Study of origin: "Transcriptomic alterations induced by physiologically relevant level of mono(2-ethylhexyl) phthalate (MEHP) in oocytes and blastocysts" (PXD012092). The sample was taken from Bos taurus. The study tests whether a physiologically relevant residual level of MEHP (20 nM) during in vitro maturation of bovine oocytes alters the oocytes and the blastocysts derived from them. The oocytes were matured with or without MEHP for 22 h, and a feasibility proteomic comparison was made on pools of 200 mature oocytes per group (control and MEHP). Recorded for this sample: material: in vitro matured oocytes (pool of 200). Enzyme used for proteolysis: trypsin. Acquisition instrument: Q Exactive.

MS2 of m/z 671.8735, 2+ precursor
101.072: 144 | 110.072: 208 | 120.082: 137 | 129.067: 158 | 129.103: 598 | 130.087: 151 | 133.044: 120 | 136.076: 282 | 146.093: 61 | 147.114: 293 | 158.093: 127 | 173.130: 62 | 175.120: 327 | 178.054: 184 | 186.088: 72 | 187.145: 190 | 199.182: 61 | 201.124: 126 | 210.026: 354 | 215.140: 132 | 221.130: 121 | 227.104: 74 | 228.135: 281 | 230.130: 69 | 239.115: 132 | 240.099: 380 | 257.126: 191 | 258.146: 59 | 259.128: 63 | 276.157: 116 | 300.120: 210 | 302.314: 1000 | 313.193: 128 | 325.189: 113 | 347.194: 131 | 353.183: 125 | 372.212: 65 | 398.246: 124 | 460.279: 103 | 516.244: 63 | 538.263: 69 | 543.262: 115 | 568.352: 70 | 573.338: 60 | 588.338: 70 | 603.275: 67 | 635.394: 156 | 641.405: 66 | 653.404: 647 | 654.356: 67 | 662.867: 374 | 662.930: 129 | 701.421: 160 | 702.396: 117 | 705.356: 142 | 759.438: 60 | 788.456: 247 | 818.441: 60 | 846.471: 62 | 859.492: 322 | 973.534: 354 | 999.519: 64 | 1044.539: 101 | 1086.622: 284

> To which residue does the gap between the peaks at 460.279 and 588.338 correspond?
The residue matching the gap of 128.059 is glutamine (Q), residue mass 128.059.

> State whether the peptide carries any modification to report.
No, none to report.

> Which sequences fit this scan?
QQLNASLQLAEK [0.99]

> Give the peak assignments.
101.072 a1; 129.103 y1-18; 130.087 y1-17; 147.114 y1; 239.115 b2-18; 240.099 b2-17; 257.126 b2; 258.146 y2-18; 259.128 y2-17; 276.157 y2; 347.194 y3; 353.183 b3-17; 460.279 y4; 538.263 b5-17; 588.338 y5; 662.867 prec-18^2; 701.421 y6; 788.456 y7; 859.492 y8; 973.534 y9; 1086.622 y10

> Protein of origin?
Clusterin (CLU, P17697), residues 317 to 328.

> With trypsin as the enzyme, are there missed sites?
There are none.

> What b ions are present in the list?
b2.